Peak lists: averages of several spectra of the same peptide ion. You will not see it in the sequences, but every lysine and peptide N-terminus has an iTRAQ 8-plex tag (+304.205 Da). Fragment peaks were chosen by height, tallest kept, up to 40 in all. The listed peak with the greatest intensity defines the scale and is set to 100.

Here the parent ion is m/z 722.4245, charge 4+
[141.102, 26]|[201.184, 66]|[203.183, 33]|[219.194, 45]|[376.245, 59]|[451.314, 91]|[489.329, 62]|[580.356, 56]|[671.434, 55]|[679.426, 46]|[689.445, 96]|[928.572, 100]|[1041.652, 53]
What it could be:
1. ALLSPAALIAQNAGVEGEVVVEK | 90%
Explained intensity: 78%; Source protein: Chaperonin 60 subunit alpha 1, chloroplastic (CPN60A1, P21238); Location: 492-514; Species: Arabidopsis thaliana
Ions assigned: 376.245 b1 | 451.314 y1 | 489.329 b2 | 580.356 y2 | 671.434 b4-H2O | 679.426 y3 | 689.445 b4 | 928.572 b7 | 1041.652 b8

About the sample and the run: The sample analysed here came from Arabidopsis thaliana. Ion dissociation was performed by HCD.